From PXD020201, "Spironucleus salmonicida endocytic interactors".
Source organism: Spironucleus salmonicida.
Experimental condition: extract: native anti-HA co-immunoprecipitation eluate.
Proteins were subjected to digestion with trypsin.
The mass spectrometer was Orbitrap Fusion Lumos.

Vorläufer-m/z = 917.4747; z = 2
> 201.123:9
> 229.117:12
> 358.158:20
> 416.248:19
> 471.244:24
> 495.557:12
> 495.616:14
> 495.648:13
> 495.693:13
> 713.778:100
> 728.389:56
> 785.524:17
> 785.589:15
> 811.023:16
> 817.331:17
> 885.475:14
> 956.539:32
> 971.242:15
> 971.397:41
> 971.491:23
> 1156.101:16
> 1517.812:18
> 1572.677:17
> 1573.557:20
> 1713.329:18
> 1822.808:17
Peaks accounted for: y4 (416.25); y7 (728.39); b2 (229.12); b3 (358.16); b4 (471.24); a2 (201.12)
ID: DIEIVNFFQPSQPATK, very likely
Mods: none; Theoretical neutral mass: 1832.9309 Da; Cleavages seen: 5 of 15; From protein: Uncharacterized protein (SS50377_12608, V6LUF2); Residues: 293-308; Taxon: Spironucleus salmonicida; Order not fixed by the main ion series: D1-I2, V5-Q9, P10-Q12, P13-K16